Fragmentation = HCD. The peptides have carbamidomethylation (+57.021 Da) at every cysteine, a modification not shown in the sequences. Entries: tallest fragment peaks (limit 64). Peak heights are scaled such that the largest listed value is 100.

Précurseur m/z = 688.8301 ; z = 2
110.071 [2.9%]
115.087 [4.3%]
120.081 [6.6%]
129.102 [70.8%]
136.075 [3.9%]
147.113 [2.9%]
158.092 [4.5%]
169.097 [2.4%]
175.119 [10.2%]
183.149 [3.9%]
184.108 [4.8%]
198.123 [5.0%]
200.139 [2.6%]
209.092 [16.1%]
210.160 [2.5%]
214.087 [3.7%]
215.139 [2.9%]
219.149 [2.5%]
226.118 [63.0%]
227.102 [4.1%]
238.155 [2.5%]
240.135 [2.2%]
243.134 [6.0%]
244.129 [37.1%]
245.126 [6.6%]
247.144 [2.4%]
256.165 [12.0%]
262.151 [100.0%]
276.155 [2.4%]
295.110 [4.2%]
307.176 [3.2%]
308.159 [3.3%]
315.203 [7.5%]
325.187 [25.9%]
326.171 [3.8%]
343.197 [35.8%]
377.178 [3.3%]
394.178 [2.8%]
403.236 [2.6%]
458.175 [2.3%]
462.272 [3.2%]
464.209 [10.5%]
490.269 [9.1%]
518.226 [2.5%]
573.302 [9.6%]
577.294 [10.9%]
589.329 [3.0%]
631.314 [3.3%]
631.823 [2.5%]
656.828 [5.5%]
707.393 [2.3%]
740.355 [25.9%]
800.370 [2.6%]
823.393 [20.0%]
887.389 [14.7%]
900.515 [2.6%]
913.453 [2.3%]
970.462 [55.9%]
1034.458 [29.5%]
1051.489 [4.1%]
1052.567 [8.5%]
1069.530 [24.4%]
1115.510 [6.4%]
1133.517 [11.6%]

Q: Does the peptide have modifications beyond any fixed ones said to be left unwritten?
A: Yes, namely oxidation on M5.

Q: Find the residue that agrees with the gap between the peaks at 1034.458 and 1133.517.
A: Subtraction gives 99.059, which matches the residue mass of valine (V) (99.068).

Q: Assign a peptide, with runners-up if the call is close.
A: DKVFM[Oxidation]YLSDSR (confidence 0.99)

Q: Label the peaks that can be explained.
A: 175.12 (y1 +R) | 262.15 (y2 +S) | 377.18 (y3 +D) | 464.21 (y4 +S) | 577.29 (y5 +L) | 740.36 (y6 +Y) | 887.39 (y7 +M[Oxidation]) | 1034.46 (y8 +F) | 1133.52 (y9 +V) | 631.31 (y10(2+) +K) | 244.13 (b2 +DK) | 343.20 (b3 +V) | 490.27 (b4 +F) | 800.37 (b6 +M[Oxidation]Y) | 913.45 (b7 +L) | 1115.51 (b9 +SD) | 158.09 (y1-NH3) | 245.13 (y2-NH3) | 823.39 (y7-CH4SO) | 970.46 (y8-CH4SO) | 1069.53 (y9-CH4SO) | 226.12 (b2-H2O) | 227.10 (b2-NH3) | 325.19 (b3-H2O) | 326.17 (b3-NH3) | 573.30 (b5-CH4SO) | 315.20 (a3) | 462.27 (a4) | 656.83 (precursor-CH4SO(2+)) | 219.15 (internal VF-CO) | 247.14 (internal VF) | 295.11 (internal FM[Oxidation]) | 394.18 (internal VFM[Oxidation]) | 458.18 (internal FM[Oxidation]Y) | 120.08 (immonium F) | 136.08 (immonium Y)

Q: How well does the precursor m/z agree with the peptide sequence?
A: The computed m/z is 688.8294; the error is therefore +1.0 ppm.

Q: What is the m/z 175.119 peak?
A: The signal at m/z 175.119 is annotated y1: the last residue (R), charge 1+.

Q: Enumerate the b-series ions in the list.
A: b2, b3, b4, b6, b7 and b9.

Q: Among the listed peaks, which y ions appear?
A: y1, y2, y3, y4, y5, y6, y7, y8, y9 and y10.